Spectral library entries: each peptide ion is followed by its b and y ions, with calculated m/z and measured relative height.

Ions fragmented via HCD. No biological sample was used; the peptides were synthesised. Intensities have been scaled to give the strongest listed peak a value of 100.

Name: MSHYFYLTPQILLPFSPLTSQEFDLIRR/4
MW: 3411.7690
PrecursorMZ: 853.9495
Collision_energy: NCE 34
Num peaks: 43
175.119 11 y1
279.198 1 y4++
331.220 1 y2
356.139 6 b3
410.245 1 y6++
444.304 1 y3
492.272 1 y12+++
519.202 7 b4
522.236 1 b8++
557.388 14 y4
570.763 2 b9++
582.312 1 y9++
602.656 3 y15+++
632.836 2 y10++
634.792 6 b10++
640.351 1 y16+++
666.270 8 b5
672.415 1 y5
689.378 1 y11++
691.334 4 b11++
737.904 12 y12++
747.876 1 b12++
781.420 11 y13++
790.778 1 y20+++
819.484 2 y6
829.334 8 b6
854.954 9 y14++
903.481 100 y15++
942.418 8 b7
948.526 1 y7
960.023 16 y16++
1016.565 13 y17++
1043.465 17 b8
1073.107 6 y18++
1137.136 1 y19++
1140.518 1 b9
1163.617 1 y9
1185.663 2 y20++
1264.664 1 y10
1268.577 7 b10
1381.661 2 b11
1474.801 1 y12
1494.745 1 b12

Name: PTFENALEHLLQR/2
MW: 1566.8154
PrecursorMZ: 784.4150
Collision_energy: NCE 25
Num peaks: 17
175.119 53 y1
303.178 34 y2
346.176 13 b3
416.262 56 y3
475.219 38 b4
529.346 28 y4
660.299 19 b6
666.405 100 y5
685.365 89 y11++
735.889 42 y12++
795.447 68 y6
902.425 39 b8
908.531 80 y7
979.568 51 y8
1093.611 67 y9
1152.568 19 b10
1265.652 17 b11

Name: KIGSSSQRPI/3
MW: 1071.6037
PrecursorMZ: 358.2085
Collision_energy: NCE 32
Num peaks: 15
132.102 2 y1
229.155 45 y2
242.186 5 b2
257.161 2 y4++
299.208 13 b3
300.677 2 y5++
385.256 78 y3
422.735 7 b8++
473.272 14 b5
513.314 100 y4
560.304 4 b6
600.346 37 y5
687.378 3 y6
688.362 2 b7
831.432 1 y8

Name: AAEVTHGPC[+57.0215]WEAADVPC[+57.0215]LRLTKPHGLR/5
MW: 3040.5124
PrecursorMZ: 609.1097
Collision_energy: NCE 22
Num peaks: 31
143.081 27 b2
175.119 1 y1
272.124 12 b3
290.172 2 y5++
371.193 4 b4
462.206 6 b9++
472.240 1 b5
483.282 18 y12+++
516.305 20 y13+++
554.647 27 y14+++
555.245 7 b10++
578.326 52 y15+++
579.336 11 y5
602.005 100 y16+++
619.767 29 b11++
645.019 19 y17+++
655.285 12 b12++
666.321 2 b7
690.804 3 b13++
707.046 10 y18+++
724.419 25 y12++
748.317 1 b14++
773.954 4 y13++
811.747 1 y21+++
831.467 9 y14++
866.986 6 y15++
902.504 5 y16++
923.404 8 b9
967.025 1 y17++
1109.483 4 b10
1238.526 1 b11

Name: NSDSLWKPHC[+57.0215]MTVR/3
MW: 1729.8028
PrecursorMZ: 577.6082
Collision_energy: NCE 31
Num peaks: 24
175.119 20 y1
202.082 29 b2
274.187 2 y2
317.109 5 b3
333.657 2 y5++
375.235 2 y3
402.186 11 y6++
404.141 5 b4
450.713 37 y7++
506.276 7 y4
514.760 36 y8++
517.225 3 b5
533.259 3 b9++
607.800 36 y9++
664.342 22 y10++
666.306 18 y5
703.305 3 b6
707.858 42 y11++
765.371 45 y12++
803.365 10 y6
808.887 27 y13++
900.418 100 y7
1028.513 10 y8
1214.592 3 y9